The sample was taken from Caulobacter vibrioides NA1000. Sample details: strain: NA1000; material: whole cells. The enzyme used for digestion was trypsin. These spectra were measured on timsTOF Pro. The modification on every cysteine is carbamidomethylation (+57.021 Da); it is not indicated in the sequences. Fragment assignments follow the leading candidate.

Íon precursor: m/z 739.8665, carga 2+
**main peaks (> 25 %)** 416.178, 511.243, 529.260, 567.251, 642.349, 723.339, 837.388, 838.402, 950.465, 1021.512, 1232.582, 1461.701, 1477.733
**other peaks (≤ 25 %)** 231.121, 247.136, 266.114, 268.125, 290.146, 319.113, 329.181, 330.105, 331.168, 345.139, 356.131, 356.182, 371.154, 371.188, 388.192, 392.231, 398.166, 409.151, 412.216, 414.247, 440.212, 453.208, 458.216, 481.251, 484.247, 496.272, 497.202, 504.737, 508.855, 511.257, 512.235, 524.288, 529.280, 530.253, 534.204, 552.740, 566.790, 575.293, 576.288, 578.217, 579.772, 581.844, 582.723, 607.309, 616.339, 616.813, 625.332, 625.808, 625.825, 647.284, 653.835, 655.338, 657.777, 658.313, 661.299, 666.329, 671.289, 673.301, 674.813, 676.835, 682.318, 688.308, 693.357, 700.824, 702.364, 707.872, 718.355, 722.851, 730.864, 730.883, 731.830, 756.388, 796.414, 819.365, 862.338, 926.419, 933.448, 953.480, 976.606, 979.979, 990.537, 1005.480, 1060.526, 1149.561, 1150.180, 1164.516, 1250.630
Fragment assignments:
y6 723.339
y8 950.465
y7 837.388
y4 567.251
y9 1021.512
int DTQA 416.178
b5 529.260
b6 642.349
y11-H2O 1232.582
y7-H2O 819.365
precursor-H2O++ 730.864
b5-NH3 512.235
y11++ 625.808
y3 453.208
y8-NH3 933.448
y12-NH3++ 674.813
y9++ 511.257
y10 1149.561
b4-H2O 440.212
b7 756.388
y11-H2O++ 616.813
b4 458.216
y2 290.146
y10++ 575.293
y5 666.329
int DTQ 345.139
y11 1250.630
Best hit: IDTQALNGVNYDR 0.99
Formula: C62H99N19O23
Error: +1.6 ppm
Intensity explained: 52%
Bonds covered: 10 of 12
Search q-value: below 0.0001
Species: Caulobacter vibrioides
Precursor neutral mass: 1477.718 Da
Stretches of unproven order: I1-D2, D12-R13